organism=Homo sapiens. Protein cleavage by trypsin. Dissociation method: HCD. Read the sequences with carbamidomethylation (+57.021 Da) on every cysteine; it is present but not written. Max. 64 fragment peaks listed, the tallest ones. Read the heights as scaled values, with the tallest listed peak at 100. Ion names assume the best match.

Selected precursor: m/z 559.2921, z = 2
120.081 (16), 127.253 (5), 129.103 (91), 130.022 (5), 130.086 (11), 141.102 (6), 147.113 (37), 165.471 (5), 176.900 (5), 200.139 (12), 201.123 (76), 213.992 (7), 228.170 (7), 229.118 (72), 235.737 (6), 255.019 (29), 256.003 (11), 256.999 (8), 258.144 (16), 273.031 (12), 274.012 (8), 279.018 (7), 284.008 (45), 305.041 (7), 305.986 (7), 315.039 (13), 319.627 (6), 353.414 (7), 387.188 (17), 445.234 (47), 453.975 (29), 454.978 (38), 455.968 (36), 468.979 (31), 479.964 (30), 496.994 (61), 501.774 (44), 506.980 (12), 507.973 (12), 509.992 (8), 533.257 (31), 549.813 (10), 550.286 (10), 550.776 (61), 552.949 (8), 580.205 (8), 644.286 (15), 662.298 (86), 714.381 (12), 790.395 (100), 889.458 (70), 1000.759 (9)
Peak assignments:
147.113 y1 +K
533.257 y4 +EQE
662.298 y5 +E
790.395 y6 +K
889.458 y7 +V
445.234 y7²⁺
501.774 y8²⁺ +L
229.118 b2 +N(deam)L
129.103 y1-H2O
130.086 y1-NH3
258.144 y2-H2O
387.188 y3-NH3
644.286 y5-H2O
201.123 a2
550.286 precursor-H2O²⁺
550.776 precursor-NH3²⁺
228.170 VK internal
Best match: N(deam)LVKEEQEK (prob. 99%)
Theoretical neutral mass: 1116.5663 Da; Precursor mass error: +3.0 ppm; Matched intensity: 60%; Bonds covered: 6 of 8; Protein match: ADP-ribosylation factor-binding protein GGA2 (GGA2, Q9UJY4); Residues the ladder does not order: E6-E8